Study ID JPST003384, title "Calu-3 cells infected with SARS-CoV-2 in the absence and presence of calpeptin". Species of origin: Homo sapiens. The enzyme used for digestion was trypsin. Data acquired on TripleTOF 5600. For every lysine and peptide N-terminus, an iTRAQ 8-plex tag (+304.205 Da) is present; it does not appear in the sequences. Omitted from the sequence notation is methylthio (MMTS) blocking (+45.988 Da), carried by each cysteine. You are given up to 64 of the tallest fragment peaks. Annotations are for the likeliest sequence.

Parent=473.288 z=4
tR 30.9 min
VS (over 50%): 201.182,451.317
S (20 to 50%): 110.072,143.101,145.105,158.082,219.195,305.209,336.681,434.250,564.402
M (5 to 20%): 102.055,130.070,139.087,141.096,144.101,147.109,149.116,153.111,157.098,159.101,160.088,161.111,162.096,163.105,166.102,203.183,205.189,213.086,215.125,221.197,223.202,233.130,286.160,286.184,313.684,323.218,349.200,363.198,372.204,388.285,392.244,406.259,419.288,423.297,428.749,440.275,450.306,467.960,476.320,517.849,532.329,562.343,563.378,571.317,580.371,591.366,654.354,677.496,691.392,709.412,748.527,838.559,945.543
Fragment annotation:
451.317	y1+
580.371	y2+
709.412	y3+
406.259	b1+
838.559	b2+
476.320	b3++
591.366	b5++
562.343	y2-H2O+
691.392	y3-H2O+
517.849	b4-H2O++
102.055	imm(E)
305.209	cleaved tag
Putative peptide: TKLTEEEK
Chance of being right: 0.99
Not ruled out: n/a
Formula: C62[13C]21H144N19[15N]3O26; Cleavages seen: 6 of 7; Taxon: Bos taurus; Measured neutral mass: 1889.123 Da